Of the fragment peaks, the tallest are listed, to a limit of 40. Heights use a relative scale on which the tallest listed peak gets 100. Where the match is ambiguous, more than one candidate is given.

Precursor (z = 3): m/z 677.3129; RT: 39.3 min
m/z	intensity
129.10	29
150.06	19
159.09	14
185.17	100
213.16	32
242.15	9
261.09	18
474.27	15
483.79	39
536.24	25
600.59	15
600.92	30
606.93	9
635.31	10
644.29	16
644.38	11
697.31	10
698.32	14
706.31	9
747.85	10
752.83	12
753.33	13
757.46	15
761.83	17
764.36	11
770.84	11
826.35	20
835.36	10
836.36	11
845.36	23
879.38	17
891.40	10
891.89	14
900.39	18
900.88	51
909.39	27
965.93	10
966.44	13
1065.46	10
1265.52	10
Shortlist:
#1 VLQEDKDHWDEVKEEM (0.99)
Modified residues: none
Molecular formula: C87H132N22O32S
Calculated monoisotopic mass: 2028.9099 Da
Matched intensity: 61%
Source protein: MAP kinase-activated protein kinase 3 (MAPKAPK3, Q16644)
Protein's organism: Homo sapiens
Precursor neutral mass: 2028.917 Da
Explained peaks: 150.06 -> y1 +M; 536.24 -> y4 +KEE; 635.31 -> y5 +V; 764.36 -> y6 +E; 879.38 -> y7 +D; 1065.46 -> y8 +W; 845.36 -> y13 2+; 909.39 -> y14 2+ +Q; 965.93 -> y15 2+ +L; 644.29 -> y15 3+; 213.16 -> b2 +VL; 698.32 -> b11 2+; 747.85 -> b12 2+ +V; 261.09 -> y2-H2O; 836.36 -> y13-H2O 2+; 900.39 -> y14-H2O 2+; 900.88 -> y14-NH3 2+; 185.17 -> a2; 242.15 -> int. LQ; 159.09 -> W immonium; 966.44 -> y15 2+ isotope

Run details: Source organism: Homo sapiens. Acquired with HCD fragmentation.